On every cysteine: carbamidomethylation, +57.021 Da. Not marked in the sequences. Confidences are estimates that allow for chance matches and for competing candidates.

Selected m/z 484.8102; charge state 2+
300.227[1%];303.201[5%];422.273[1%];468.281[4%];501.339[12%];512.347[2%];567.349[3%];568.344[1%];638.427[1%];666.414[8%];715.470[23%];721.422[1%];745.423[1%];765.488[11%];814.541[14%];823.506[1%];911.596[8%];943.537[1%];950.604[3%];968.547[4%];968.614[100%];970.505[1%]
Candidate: GPVK(hib)VVVGK
Probability correct: 0.90
Also possible: nothing close
PTMs: hydroxyisobutyrylation on K4
Explained intensity: 91%
Protein match: Protein disulfide-isomerase A4 (Pdia4, P08003)
Precursor neutral mass: 967.606 Da
Residues whose order the peaks leave open: G8-K9
Identified fragments:
mz,ion
303.201,y3
501.339,y5
715.470,y6
814.541,y7
911.596,y8
468.281,b4
567.349,b5
666.414,b6
765.488,b7
968.614,p
512.347,internal VK(hib)VV

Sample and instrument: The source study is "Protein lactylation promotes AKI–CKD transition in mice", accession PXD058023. The analysed material came from Mus musculus. Sample conditions: material: kidney. Enzymatic digestion was performed using trypsin. Measured on timsTOF Pro. These are deconvoluted peaks, so an ion of higher charge, the precursor included, can appear at its 1+ m/z.